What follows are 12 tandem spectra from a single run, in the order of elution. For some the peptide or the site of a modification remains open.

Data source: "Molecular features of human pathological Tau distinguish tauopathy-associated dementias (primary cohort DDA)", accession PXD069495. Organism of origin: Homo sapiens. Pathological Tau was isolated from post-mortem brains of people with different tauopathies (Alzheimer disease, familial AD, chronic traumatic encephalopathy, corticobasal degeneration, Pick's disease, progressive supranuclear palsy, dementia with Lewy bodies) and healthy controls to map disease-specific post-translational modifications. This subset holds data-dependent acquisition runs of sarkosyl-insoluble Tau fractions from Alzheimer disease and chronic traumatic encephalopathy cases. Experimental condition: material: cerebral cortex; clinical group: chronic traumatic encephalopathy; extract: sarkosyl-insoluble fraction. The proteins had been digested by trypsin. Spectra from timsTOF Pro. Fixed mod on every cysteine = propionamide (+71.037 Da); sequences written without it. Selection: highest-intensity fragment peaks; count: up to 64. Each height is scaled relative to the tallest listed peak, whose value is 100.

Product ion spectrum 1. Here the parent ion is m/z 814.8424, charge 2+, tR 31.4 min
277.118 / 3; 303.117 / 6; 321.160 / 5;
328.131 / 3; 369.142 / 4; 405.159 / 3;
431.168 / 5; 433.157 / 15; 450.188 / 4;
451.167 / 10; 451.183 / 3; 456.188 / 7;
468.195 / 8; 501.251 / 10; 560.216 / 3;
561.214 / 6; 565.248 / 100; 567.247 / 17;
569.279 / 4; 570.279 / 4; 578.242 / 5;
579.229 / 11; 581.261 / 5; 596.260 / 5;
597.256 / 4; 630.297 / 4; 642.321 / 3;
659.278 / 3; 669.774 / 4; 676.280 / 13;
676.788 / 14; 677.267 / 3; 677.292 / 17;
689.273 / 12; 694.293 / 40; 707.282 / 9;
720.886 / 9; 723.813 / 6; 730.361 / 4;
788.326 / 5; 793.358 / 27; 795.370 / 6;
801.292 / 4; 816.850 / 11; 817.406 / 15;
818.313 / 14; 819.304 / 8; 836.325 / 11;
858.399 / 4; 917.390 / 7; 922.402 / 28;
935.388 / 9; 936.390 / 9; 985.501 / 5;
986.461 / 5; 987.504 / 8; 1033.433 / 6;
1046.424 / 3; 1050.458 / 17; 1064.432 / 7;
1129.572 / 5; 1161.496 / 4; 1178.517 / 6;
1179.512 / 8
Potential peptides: {"EFCQQEVEPM[+15.9949]CK": 0.99}
Elemental formula: C67H105N17O24S3 | Calculated monoisotopic mass: 1627.6681 Da | Source protein: Ubiquitin thioesterase OTUB1 (OTUB1, Q96FW1)
Marked peaks: 277.118 is b2; 321.160 is y2; 431.168 is internal CQQ; 433.157 is b3-18; 450.188 is y3-18; 451.167 is b3; 468.195 is y3; 501.251 is y4-64; 560.216 is internal CQQE; 561.214 is b4-18; 565.248 is y4; 578.242 is internal FCQQ; 579.229 is b4; 676.280 is y5-18; 676.788 is y10^2+; 677.267 is y5-17; 677.292 is y10^2+ 13C; 689.273 is b5-18; 694.293 is y5; 707.282 is b5; 793.358 is y6; 818.313 is b6-18; 819.304 is b6-17; 836.325 is b6; 858.399 is y7-64; 917.390 is b7-18; 922.402 is y7; 935.388 is b7; 936.390 is b7 13C; 986.461 is y8-64; 1033.433 is y8-17; 1046.424 is b8-18; 1050.458 is y8; 1064.432 is b8; 1161.496 is b9; 1178.517 is y9

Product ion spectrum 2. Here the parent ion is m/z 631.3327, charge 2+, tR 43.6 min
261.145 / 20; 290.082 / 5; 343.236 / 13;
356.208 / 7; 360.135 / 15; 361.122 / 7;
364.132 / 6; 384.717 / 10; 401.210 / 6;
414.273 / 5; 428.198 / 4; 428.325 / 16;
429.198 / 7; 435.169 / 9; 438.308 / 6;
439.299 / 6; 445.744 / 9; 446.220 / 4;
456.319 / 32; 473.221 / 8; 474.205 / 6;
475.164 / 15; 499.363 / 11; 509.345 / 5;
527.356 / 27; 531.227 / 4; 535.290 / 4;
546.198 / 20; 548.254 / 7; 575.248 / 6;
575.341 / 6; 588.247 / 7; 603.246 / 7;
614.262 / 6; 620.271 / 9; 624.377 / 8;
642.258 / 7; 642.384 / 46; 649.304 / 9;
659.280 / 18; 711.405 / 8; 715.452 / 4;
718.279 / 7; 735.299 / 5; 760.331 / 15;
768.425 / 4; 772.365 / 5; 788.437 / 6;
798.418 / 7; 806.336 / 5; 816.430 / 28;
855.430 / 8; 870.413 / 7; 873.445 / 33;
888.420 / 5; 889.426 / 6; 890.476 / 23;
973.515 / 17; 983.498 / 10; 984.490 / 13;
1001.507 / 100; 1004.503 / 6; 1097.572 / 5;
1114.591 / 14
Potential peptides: {"KITIADCGQLE": 0.99}
Elemental formula: C53H92N14O19S | Calculated monoisotopic mass: 1260.6384 Da | Source protein: Peptidyl-prolyl cis-trans isomerase A (PPIA, P62937)
Marked peaks: 261.145 is y2; 290.082 is internal DC; 343.236 is b3; 360.135 is internal CGQ; 428.325 is a4; 429.198 is y4-17; 438.308 is b4-18; 446.220 is y4; 456.319 is b4; 473.221 is internal CGQL; 474.205 is internal IADC; 475.164 is internal DCGQ; 499.363 is a5; 509.345 is b5-18; 527.356 is b5; 603.246 is y5-17; 620.271 is y5; 624.377 is b6-18; 642.384 is b6; 718.279 is y6-17; 735.299 is y6; 788.437 is a7; 798.418 is b7-18; 806.336 is y7; 816.430 is b7; 873.445 is b8; 973.515 is a9; 983.498 is b9-18; 984.490 is b9-17; 1001.507 is b9; 1097.572 is b10-17; 1114.591 is b10

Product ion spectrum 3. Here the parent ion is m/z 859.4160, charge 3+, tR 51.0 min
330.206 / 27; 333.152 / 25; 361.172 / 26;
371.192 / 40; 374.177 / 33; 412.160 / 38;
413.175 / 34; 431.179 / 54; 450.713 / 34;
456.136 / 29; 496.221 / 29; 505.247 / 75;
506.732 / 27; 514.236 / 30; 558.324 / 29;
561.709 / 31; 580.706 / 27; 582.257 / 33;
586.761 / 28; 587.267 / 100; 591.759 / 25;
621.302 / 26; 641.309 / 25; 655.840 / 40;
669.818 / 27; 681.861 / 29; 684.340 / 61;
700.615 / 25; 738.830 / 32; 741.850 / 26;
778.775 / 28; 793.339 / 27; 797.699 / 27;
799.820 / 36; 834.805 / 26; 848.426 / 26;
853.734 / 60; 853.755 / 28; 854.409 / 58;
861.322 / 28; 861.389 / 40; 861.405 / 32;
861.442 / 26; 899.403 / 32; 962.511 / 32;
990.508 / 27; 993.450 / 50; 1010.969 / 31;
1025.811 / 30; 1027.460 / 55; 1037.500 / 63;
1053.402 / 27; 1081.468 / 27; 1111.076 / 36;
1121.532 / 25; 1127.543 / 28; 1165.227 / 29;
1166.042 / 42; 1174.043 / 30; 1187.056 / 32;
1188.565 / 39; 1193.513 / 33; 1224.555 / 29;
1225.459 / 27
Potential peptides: {"KTQTVCNFTDGALVQHQEWDGK": 0.90}
Elemental formula: C111H170N32O37S | Calculated monoisotopic mass: 2575.2125 Da | Source protein: Fatty acid-binding protein 5 (FABP5, Q01469)
Marked peaks: 505.247 is y4; 514.236 is y8^2+; 558.324 is b5; 655.840 is y11^2+; 684.340 is y12^2+; 741.850 is y13^2+; 853.734 is p-17^3+; 899.403 is y7; 1027.460 is y8; 1174.043 is y20^2+; 1187.056 is b20^2+; 1224.555 is y21^2+

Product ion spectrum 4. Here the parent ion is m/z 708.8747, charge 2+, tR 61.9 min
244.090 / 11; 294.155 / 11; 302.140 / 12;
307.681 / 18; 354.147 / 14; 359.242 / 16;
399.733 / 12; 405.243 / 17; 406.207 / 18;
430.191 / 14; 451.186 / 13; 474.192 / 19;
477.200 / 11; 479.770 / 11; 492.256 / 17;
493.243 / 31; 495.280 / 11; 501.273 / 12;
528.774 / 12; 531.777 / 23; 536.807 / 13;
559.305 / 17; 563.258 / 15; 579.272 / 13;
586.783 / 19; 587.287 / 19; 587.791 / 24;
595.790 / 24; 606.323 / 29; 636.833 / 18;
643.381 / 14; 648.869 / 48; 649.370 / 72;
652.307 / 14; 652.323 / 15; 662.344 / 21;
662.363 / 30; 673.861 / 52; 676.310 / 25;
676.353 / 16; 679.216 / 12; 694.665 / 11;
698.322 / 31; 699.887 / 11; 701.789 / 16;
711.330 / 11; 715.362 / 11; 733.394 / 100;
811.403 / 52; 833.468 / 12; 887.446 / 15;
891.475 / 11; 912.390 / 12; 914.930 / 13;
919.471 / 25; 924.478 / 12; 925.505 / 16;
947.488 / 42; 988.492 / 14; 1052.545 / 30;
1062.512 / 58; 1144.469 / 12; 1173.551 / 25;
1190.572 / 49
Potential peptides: {"ILQDDVACDIIK": 0.99}
Elemental formula: C61H105N15O21S | Calculated monoisotopic mass: 1415.7330 Da | Source protein: KRR1 small subunit processome component homolog (KRR1, Q13601)
Marked peaks: 586.783 is y10-18^2+; 587.287 is y10-18^2+ 13C; 587.791 is y10-18^2+ 13C2; 595.790 is y10^2+; 652.323 is y11^2+; 662.363 is y5; 733.394 is y6; 947.488 is y8; 1062.512 is y9; 1173.551 is y10-17; 1190.572 is y10

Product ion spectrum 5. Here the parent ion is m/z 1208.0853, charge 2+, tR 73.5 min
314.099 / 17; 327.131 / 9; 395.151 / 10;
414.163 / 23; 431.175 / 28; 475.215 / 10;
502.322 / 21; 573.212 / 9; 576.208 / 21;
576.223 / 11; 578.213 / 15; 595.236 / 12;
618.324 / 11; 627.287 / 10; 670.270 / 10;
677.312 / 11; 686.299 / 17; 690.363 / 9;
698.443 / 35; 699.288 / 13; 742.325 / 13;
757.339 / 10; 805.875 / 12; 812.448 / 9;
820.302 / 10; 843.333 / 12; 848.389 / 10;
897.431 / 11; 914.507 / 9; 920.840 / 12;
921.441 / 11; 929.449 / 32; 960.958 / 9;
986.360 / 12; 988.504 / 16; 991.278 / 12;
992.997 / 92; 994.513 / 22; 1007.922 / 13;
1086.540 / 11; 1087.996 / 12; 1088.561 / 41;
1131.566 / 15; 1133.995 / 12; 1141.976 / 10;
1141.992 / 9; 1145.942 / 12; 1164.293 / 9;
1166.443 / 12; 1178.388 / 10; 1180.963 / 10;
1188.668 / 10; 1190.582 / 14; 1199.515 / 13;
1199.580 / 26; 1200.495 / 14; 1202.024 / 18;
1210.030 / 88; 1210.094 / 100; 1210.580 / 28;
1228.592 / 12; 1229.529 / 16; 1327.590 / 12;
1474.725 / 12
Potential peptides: {"EDSVPTGAEENVVCESPVEIIK": 0.90}
Elemental formula: C102H167N25O40S | Calculated monoisotopic mass: 2414.1523 Da | Source protein: Breast carcinoma-amplified sequence 1 (BCAS1, O75363)
Marked peaks: 314.099 is b3-18; 431.175 is b4; 502.322 is y4; 686.299 is b7; 698.443 is y6; 757.339 is b8; 914.507 is y8; 992.997 is y18^2+; 1088.561 is y9; 1327.590 is b13

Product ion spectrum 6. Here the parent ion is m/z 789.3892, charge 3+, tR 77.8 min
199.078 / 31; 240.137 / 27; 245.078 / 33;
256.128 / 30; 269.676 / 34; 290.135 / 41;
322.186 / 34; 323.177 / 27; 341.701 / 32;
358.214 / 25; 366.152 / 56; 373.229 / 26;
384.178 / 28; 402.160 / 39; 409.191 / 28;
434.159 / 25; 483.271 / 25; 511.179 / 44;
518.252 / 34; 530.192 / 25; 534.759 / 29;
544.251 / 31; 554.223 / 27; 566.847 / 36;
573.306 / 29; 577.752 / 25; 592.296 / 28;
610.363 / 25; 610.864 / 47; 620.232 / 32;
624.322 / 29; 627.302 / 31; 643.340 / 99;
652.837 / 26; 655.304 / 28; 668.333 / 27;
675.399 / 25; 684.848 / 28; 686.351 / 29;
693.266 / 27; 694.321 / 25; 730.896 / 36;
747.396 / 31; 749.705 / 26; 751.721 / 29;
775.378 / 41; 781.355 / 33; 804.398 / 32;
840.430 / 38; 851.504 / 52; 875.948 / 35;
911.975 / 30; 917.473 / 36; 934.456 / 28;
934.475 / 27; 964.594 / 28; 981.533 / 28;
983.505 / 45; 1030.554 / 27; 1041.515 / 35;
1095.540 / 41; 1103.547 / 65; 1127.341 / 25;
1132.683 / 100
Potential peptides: {"DERGSAADSEESPAIEAIHLLR": 0.90}
Elemental formula: C98H160N30O38 | Calculated monoisotopic mass: 2365.1510 Da | Source protein: Delta-aminolevulinic acid dehydratase (ALAD, P13716)
Marked peaks: 245.078 is b2; 256.128 is internal SPA; 269.676 is y4^2+; 322.186 is internal AIH; 566.847 is y10^2+; 610.363 is y11^2+; 693.266 is b14-17^2+; 730.896 is y13-17^2+; 840.430 is y15^2+; 851.504 is y7; 875.948 is y16^2+; 964.594 is y8; 983.505 is y19^2+; 1132.683 is y10

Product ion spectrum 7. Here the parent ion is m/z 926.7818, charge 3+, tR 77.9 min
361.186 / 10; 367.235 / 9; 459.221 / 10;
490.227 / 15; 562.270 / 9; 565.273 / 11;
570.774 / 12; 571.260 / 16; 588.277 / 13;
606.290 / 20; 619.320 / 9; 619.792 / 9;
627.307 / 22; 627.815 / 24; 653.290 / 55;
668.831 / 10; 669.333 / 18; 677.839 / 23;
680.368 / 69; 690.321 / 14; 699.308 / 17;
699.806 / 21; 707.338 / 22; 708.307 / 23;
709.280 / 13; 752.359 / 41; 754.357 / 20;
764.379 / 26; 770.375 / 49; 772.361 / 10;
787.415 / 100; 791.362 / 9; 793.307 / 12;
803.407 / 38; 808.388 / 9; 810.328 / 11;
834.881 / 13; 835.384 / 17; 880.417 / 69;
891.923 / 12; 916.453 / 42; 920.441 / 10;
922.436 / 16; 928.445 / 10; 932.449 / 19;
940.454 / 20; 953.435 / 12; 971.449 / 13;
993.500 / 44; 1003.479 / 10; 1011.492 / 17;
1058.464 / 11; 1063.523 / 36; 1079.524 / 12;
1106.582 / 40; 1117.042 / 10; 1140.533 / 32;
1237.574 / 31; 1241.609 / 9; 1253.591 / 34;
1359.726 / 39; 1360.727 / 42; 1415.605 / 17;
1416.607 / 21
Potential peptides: {"AYHEQLTVAEITNACFEPANQMVK": 0.60, "anything else": 0.40}
Marked peaks: 619.320 is y5; 770.375 is y7-17; 787.415 is y7; 916.453 is y8; 1063.523 is y9; 1237.574 is y10

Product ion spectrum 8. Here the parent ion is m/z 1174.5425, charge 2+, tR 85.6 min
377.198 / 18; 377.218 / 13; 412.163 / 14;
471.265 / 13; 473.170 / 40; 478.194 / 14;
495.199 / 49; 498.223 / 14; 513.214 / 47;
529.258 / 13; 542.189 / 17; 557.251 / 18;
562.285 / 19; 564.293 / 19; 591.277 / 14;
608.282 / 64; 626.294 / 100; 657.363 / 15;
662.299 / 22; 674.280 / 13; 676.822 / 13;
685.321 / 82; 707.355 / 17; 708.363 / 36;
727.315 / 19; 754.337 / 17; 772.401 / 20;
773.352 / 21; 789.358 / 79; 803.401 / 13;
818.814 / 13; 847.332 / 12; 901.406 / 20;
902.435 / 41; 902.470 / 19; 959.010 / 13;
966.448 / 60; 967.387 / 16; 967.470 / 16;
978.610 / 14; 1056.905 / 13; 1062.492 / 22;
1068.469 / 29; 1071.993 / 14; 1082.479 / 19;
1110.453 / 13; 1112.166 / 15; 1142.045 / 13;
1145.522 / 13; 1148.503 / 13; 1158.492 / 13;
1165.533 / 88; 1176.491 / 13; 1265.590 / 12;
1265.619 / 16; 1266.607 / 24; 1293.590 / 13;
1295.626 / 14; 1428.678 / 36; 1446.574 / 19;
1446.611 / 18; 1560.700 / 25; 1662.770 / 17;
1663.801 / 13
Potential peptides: {"[-17.0265]-QWNTLYLCGTDEYGTATETK": 0.90}
Elemental formula: C103H150N24O37S | Calculated monoisotopic mass: 2347.0314 Da | Source protein: Methionine--tRNA ligase, cytoplasmic (MARS1, P56192)
Marked peaks: 377.198 is y3; 412.163 is b3; 495.199 is b4-18; 513.214 is b4; 608.282 is y11^2+; 626.294 is b5; 707.355 is y7; 789.358 is b6; 902.435 is b7; 1165.533 is p-18^2+; 1446.611 is y13

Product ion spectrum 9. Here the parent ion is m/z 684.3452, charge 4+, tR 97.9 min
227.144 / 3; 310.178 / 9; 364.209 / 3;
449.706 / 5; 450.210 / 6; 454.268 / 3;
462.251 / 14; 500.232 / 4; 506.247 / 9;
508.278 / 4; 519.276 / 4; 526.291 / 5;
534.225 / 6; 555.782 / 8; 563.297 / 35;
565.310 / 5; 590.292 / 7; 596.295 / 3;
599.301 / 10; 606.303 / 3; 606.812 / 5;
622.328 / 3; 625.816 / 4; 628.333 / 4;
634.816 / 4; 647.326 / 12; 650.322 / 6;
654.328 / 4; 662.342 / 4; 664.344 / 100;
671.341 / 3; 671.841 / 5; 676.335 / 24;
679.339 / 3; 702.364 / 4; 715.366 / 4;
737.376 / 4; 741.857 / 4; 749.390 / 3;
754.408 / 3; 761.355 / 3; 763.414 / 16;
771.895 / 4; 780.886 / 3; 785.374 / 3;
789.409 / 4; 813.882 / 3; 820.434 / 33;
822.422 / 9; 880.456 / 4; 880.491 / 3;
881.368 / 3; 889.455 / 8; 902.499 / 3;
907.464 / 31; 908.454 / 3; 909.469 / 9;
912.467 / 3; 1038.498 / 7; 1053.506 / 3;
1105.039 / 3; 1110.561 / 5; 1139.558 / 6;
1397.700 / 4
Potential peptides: {"LP[+15.9949]TPTYGDLNHLVSATMSGVTTCLR": 0.80, "LPTP[+15.9949]TYGDLNHLVSATMSGVTTCLR": 0.05}
Positional isomers that this scan does not fully resolve.
Marked peaks under the best match: 310.178 is b3-18; 462.251 is y3; 508.278 is b5-18; 526.291 is b5; 563.297 is y4; 647.326 is y5-17; 664.344 is y5; 671.341 is b6-18; 763.414 is y6; 789.409 is b15-18^2+; 820.434 is y7; 889.455 is y8-18; 907.464 is y8; 1038.498 is y9; 1105.039 is y20^2+; 1139.558 is y10

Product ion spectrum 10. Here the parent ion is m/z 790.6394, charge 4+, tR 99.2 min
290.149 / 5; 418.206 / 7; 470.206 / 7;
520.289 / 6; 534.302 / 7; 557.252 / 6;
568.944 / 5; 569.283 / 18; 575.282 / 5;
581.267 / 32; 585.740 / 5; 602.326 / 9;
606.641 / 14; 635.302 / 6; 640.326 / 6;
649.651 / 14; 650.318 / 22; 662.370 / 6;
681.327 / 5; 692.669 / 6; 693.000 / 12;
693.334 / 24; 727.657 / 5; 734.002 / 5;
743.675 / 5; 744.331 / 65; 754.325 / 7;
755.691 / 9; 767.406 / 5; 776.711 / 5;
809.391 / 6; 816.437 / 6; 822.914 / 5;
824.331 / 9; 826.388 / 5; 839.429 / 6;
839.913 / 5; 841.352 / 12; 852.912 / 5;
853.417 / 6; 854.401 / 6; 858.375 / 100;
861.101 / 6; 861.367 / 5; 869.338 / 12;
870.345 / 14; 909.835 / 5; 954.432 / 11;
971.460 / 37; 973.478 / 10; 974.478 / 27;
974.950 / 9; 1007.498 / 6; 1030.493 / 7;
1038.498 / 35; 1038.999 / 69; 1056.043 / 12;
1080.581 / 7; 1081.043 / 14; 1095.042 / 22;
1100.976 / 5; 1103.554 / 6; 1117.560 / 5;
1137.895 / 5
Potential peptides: {"LAQM[+15.9949]CGLHIVVHADELEELINYYQDR": 0.90}
Elemental formula: C138H215N37O44S2 | Calculated monoisotopic mass: 3158.5165 Da | Source protein: Clathrin heavy chain 1 (CLTC, Q00610)
Marked peaks: 290.149 is y2; 418.206 is y3; 568.944 is b15^3+; 581.267 is y4; 606.641 is b16^3+; 649.651 is b17^3+; 692.669 is b18^3+; 693.000 is b18^3+ 13C; 693.334 is b18^3+ 13C2; 744.331 is y5; 841.352 is y6-17; 852.912 is b15^2+; 853.417 is b15^2+ 13C; 858.375 is y6; 971.460 is y7; 1038.498 is b18^2+; 1038.999 is b18^2+ 13C; 1095.042 is b19^2+

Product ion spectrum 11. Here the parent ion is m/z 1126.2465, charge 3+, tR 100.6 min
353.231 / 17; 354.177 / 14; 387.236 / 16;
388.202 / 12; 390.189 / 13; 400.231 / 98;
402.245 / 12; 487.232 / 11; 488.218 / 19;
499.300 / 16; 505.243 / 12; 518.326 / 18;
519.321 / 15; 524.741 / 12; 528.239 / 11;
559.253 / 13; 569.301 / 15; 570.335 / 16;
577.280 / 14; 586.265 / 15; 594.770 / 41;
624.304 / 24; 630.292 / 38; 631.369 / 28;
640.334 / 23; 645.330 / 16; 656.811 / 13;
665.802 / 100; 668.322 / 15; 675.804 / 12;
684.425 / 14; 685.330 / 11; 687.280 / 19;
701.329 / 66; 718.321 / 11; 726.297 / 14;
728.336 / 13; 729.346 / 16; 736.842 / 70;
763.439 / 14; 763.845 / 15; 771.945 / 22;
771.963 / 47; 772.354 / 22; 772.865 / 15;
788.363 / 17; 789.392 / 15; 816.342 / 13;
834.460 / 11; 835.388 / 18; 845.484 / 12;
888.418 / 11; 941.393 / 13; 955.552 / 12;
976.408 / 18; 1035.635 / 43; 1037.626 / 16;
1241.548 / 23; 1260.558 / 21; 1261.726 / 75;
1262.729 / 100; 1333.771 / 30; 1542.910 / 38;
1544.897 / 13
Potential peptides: {"TNSICDGAAAAAAAAAAASGFPLAPEPAALLAVPGAR": 0.60, "anything else": 0.40}
Marked peaks: 400.231 is y4; 499.300 is y5; 518.326 is y11^2+; 570.335 is y6; 631.369 is y13^2+; 687.280 is b6-18; 763.439 is y16-17^2+; 771.945 is y16^2+; 845.484 is y17^2+; 1035.635 is y11; 1241.548 is b14-18; 1261.726 is y13; 1262.729 is y13 13C; 1542.910 is y16

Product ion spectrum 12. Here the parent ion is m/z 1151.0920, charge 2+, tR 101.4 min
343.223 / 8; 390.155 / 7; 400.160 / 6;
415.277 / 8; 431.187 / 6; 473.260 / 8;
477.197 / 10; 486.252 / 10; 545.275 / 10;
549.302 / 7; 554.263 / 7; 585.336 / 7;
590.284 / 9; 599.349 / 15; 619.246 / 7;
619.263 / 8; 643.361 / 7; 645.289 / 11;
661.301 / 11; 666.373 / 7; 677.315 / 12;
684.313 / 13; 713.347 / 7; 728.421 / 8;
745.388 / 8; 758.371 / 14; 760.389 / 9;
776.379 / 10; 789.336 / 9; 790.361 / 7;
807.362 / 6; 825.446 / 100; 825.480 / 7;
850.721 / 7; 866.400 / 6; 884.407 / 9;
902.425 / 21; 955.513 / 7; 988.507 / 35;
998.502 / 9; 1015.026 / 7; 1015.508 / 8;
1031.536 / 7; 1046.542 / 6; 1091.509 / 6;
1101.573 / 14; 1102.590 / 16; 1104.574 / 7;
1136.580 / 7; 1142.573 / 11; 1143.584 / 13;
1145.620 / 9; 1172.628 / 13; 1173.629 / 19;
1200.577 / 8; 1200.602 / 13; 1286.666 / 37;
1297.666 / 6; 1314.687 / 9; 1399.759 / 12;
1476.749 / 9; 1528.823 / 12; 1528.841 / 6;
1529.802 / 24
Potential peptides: {"DGTVLCELINALYPEGQAPVK": 0.90}
Elemental formula: C102H165N25O33S | Calculated monoisotopic mass: 2300.1722 Da | Source protein: Transgelin-2 (TAGLN2, P37802)
Marked peaks: 486.252 is b5; 599.349 is y6; 789.336 is b7; 825.446 is y8; 884.407 is b8-18; 902.425 is b8; 988.507 is y9; 1015.508 is b9; 1101.573 is y10; 1142.573 is p-17^2+; 1172.628 is y11; 1200.602 is b11; 1286.666 is y12; 1399.759 is y13; 1476.749 is b13